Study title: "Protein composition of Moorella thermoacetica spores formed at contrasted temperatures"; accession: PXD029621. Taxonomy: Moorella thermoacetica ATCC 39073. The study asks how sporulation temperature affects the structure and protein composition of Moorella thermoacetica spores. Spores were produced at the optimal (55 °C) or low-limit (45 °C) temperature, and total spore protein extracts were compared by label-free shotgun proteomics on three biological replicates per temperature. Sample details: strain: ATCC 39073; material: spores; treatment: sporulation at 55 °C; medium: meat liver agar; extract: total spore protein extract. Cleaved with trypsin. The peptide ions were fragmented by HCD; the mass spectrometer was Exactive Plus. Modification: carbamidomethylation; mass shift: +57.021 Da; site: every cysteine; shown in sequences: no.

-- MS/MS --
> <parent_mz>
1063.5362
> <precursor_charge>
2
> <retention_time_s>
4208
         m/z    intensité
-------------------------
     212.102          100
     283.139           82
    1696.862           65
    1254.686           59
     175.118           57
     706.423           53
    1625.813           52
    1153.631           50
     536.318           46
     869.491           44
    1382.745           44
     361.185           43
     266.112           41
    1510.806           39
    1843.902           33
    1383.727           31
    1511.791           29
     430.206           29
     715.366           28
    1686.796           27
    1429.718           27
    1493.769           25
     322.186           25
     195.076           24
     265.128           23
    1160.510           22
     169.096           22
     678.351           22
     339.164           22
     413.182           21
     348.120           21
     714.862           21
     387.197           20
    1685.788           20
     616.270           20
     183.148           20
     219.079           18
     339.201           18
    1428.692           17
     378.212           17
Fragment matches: 175.118 is y1 +R | 322.186 is y2 +F | 536.318 is y4 +TI | 706.423 is y6 +GI | 869.491 is y7 +Y | 1153.631 is y10 +GNL | 1254.686 is y11 +T | 1382.745 is y12 +Q | 1510.806 is y13 +Q | 1625.813 is y14 +D | 1696.862 is y15 +A | 212.102 is b2 +NP | 283.139 is b3 +A | 430.206 is b4 +F | 616.270 is b6 +AD | 1493.769 is y13-17 | 195.076 is b2-17 | 265.128 is b3-18 | 266.112 is b3-17 | 413.182 is b4-17 | 169.096 is internal-PA
ID: NPAFADQQTGNLYGITIFR (99%)
PTMs: none
Elemental formula: C96H144N26O29
Precursor mass error: -0.7 ppm
Share of listed intensity explained: 67%
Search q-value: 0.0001
Observed mass: 2125.058 Da